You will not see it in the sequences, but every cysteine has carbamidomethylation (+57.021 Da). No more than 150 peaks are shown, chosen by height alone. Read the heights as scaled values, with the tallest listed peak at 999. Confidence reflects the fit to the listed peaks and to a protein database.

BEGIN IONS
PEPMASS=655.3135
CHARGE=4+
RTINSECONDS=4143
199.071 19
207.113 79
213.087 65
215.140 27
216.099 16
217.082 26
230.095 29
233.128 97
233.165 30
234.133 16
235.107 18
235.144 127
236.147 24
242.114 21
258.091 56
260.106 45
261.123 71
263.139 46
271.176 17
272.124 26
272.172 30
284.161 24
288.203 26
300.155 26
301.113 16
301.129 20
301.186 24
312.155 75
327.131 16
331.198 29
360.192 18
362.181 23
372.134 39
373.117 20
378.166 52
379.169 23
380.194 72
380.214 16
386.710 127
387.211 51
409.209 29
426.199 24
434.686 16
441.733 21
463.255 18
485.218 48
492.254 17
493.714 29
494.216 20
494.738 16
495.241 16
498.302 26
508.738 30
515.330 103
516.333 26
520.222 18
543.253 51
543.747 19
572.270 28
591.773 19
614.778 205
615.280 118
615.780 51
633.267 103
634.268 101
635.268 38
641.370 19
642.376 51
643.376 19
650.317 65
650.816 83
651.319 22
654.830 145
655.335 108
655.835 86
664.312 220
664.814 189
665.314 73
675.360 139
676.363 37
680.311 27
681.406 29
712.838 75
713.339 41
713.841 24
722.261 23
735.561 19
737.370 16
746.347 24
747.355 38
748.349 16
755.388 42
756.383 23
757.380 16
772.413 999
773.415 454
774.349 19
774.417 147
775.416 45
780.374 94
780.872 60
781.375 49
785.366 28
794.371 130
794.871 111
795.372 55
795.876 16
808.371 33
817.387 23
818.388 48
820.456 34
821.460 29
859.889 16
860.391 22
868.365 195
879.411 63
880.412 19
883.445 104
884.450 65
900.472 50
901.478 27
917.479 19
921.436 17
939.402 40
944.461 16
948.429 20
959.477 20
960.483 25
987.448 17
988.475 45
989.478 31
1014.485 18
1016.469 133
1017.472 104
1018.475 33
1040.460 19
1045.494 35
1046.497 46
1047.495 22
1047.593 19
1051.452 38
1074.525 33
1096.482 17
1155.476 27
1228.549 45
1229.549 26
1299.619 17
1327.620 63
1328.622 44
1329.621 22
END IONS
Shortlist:
1) LEHYHQAHPDVPYMQPCNLLR (99%)
Modifications: only the fixed ones; Monoisotopic mass: 2617.2318 Da; Precursor error: -2.6 ppm; Cleavages seen: 15 of 20; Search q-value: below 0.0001; Source protein: Peroxisomal bifunctional enzyme (ehhadh, A0A8C4NT06); Species: Dicentrarchus labrax
Ions assigned:
213.087	int(PD)
215.140	a2
230.095	int(PC-CO)
233.128	int(PY-CO)
234.133	int(PY-CO) iso1
258.091	int(PC)
260.106	int(MQ)
261.123	int(PY)
271.176	y2-NH3
288.203	y2
301.129	int(HY)
312.155	int(PDV)
360.192	int(VPY)
362.181	b3-H2O
372.134	int(PCN)
380.194	b3
386.710	y6²⁺
387.211	y6²⁺ iso1
409.209	int(PDVP)
485.218	int(PCNL)
498.302	y4-NH3
508.738	b8²⁺
515.330	y4
516.333	y4 iso1
520.222	int(PYMQ)
543.253	b4
572.270	int(PDVPY)
614.778	b10²⁺
615.280	b10²⁺ iso1
615.780	b10²⁺ iso2
650.816	precursor-H2O⁴⁺
664.312	b11²⁺
664.814	b11²⁺ iso1
665.314	b11²⁺ iso2
675.360	y5
676.363	y5 iso1
680.311	b5
712.838	b12²⁺
713.339	b12²⁺ iso1
713.841	b12²⁺ iso2
755.388	y6-NH3
772.413	y6
773.415	y6 iso1
774.417	y6 iso2
775.416	y6 iso3
780.374	a6
781.375	a6 iso1
785.366	b13-H2O²⁺
794.371	b13²⁺
794.871	b13²⁺ iso1
795.372	b13²⁺ iso2
795.876	b13²⁺ iso3
808.371	b6
859.889	b14²⁺
860.391	b14²⁺ iso1
879.411	b7
880.412	b7 iso1
883.445	y7-NH3
884.450	y7-NH3 iso1
900.472	y7
901.478	y7 iso1
988.475	a8
989.478	a8 iso1
1014.485	y8-NH3
1016.469	b8
1017.472	b8 iso1
1018.475	b8 iso2
1228.549	b10
1229.549	b10 iso1
1299.619	a11
1327.620	b11
1328.622	b11 iso1
1329.621	b11 iso2
Apparently also in the isolation window: GVDTAPCDWYK, charge 2, m/z 656.29; its peaks: b3 272.124, y6 868.365, y7 939.402, y9 1155.476

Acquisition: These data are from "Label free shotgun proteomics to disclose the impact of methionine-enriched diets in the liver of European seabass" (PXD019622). The sample is from Dicentrarchus labrax. Digest: trypsin. Analysis was carried out on Q Exactive.